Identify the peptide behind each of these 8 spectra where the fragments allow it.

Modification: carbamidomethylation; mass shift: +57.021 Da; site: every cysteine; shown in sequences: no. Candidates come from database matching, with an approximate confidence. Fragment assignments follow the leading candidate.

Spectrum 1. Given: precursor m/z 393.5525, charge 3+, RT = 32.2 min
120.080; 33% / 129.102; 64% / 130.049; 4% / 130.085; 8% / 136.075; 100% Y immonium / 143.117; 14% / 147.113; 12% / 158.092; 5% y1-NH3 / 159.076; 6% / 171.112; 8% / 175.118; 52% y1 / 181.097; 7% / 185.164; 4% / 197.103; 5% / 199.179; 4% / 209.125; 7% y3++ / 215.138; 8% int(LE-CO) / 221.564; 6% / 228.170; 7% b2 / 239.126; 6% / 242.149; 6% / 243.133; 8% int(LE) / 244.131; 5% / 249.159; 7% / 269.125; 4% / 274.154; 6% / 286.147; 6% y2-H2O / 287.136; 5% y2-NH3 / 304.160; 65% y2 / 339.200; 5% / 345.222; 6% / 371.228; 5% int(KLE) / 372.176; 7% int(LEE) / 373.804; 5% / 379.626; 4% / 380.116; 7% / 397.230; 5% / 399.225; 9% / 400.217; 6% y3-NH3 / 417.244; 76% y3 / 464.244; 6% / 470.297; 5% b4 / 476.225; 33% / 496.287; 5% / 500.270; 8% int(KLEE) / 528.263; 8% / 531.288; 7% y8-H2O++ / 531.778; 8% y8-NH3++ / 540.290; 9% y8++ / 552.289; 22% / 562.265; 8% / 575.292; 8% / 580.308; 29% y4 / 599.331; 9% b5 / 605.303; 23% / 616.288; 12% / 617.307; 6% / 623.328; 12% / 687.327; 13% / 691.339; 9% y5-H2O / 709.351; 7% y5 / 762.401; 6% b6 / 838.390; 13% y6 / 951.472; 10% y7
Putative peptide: VKLEEYLER
Chance of being right: 0.99
Modified residues: none; Formula: C53H87N13O17; Backbone bonds with an ion: 8 of 8; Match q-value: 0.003; Taxon: Caenorhabditis elegans; Order taken from the database: none

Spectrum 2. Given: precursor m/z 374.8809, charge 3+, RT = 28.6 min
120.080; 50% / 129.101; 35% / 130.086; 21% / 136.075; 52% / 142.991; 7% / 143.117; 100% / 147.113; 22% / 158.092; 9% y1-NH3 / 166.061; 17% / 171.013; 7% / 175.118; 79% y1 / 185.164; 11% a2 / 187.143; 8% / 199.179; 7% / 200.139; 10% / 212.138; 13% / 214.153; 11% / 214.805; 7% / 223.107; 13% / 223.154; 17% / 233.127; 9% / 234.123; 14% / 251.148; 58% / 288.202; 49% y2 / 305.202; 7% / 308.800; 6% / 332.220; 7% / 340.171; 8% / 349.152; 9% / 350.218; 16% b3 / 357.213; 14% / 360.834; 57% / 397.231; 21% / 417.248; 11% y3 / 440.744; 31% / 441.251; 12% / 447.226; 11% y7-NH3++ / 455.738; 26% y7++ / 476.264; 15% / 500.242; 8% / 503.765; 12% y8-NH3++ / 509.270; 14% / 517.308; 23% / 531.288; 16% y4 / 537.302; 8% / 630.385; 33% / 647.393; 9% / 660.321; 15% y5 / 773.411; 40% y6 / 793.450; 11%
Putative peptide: VLHLENELR
Chance of being right: 0.99
Modified residues: none; Formula: C49H83N15O15; Backbone bonds with an ion: 7 of 8; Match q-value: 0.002; Taxon: Caenorhabditis elegans; Order taken from the database: V1-L2

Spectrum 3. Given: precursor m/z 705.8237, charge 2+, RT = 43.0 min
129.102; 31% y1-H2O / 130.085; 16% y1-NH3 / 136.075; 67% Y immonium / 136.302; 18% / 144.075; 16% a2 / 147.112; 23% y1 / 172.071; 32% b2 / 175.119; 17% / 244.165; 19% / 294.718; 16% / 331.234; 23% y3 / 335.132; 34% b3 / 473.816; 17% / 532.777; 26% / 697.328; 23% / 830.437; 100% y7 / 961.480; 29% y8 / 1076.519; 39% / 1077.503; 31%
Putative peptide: NGYDMPCELLAK
Chance of being right: 0.98
Modified residues: only the fixed ones; Formula: C60H95N15O20S2; Backbone bonds with an ion: 6 of 11; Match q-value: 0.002; Taxon: Caenorhabditis elegans; Order taken from the database: N1-G2, P6-L9, L10-A11

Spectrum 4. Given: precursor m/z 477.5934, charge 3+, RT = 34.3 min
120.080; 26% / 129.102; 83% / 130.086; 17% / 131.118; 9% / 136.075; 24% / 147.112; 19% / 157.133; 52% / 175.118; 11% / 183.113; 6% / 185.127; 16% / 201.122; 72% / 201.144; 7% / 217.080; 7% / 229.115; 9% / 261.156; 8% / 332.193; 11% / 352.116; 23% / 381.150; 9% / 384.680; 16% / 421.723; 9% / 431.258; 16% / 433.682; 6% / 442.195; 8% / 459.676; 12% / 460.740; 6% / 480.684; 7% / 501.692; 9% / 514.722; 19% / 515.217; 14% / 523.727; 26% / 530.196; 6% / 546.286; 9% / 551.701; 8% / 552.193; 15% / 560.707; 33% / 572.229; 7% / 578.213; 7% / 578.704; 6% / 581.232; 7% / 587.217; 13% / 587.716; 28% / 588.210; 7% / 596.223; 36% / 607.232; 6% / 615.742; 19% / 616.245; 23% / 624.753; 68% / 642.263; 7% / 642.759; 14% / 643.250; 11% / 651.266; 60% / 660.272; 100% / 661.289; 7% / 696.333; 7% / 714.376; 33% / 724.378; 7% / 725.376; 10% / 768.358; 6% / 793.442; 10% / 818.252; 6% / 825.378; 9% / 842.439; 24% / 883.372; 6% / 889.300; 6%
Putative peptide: no confident match

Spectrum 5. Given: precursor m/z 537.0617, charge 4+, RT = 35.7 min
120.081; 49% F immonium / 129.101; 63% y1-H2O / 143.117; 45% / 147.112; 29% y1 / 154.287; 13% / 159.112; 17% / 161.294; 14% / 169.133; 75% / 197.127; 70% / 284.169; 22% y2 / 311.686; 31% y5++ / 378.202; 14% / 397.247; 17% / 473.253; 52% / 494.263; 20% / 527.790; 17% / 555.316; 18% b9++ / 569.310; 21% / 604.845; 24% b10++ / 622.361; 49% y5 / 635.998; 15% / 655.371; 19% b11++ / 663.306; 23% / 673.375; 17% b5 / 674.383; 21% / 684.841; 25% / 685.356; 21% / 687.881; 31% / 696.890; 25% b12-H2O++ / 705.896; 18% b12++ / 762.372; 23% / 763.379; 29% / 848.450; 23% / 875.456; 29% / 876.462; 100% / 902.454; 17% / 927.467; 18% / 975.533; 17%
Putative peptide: FRQQLIVSHVTTIPQIHK
Chance of being right: 0.90
Modified residues: none; Formula: C98H161N29O25; Backbone bonds with an ion: 8 of 17; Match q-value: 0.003; Taxon: Caenorhabditis elegans; Order taken from the database: F1-L5, I6-H9, P14-I16

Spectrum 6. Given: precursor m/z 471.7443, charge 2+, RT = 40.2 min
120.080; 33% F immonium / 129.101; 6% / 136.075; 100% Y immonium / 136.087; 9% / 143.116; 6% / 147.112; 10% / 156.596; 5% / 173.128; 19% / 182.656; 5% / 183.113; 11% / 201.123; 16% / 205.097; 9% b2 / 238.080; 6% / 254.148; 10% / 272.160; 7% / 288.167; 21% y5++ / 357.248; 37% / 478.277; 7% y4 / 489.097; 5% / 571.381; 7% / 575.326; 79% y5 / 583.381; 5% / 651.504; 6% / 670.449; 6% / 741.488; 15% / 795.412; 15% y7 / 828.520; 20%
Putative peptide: FGYPGFVR
Chance of being right: 0.80

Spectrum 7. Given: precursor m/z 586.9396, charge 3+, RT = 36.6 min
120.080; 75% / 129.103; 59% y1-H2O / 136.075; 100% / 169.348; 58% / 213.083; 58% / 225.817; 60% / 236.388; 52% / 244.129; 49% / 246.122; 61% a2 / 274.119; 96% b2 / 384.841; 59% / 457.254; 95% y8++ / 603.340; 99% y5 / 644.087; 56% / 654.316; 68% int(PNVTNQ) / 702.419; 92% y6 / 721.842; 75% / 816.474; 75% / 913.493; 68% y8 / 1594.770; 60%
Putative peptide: SWECPDAPNVTNQIK
Chance of being right: 0.90
Modified residues: only the fixed ones; Formula: C75H115N21O26S; Backbone bonds with an ion: 4 of 14; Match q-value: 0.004; Taxon: Caenorhabditis elegans; Order taken from the database: S1-W2, E3-A7, P8-N9, T11-K15

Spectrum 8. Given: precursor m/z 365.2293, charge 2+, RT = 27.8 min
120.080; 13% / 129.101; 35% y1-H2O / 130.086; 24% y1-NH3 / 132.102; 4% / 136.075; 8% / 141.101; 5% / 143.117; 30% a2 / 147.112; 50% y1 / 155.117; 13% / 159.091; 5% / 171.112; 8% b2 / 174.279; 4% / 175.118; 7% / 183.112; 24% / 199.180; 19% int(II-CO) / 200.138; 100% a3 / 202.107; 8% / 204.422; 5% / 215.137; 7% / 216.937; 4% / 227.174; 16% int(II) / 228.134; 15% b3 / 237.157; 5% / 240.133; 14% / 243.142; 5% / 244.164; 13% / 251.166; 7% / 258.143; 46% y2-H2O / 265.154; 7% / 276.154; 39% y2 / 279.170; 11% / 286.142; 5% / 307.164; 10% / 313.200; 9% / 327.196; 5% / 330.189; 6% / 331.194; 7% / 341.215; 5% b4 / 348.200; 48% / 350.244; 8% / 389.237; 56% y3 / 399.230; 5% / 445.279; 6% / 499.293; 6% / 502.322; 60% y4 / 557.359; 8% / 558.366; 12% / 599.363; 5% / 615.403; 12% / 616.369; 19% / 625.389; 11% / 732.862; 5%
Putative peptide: VAGIIEK
Chance of being right: 0.35
Also possible: VAGLLEK, 0.35
Mass alone cannot separate the I and L versions.

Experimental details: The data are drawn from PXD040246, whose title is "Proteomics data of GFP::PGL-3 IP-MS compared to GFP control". The sample under study is from Caenorhabditis elegans. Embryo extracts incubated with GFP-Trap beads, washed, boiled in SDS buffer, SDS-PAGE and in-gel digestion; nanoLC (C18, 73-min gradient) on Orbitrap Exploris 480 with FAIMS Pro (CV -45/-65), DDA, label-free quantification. Experimental condition: material: embryos; treatment: heat stress (26 °C); extract: GFP-Trap immunoprecipitation. For digestion, trypsin was used. Spectra were recorded on Orbitrap Exploris 480 using HCD fragmentation.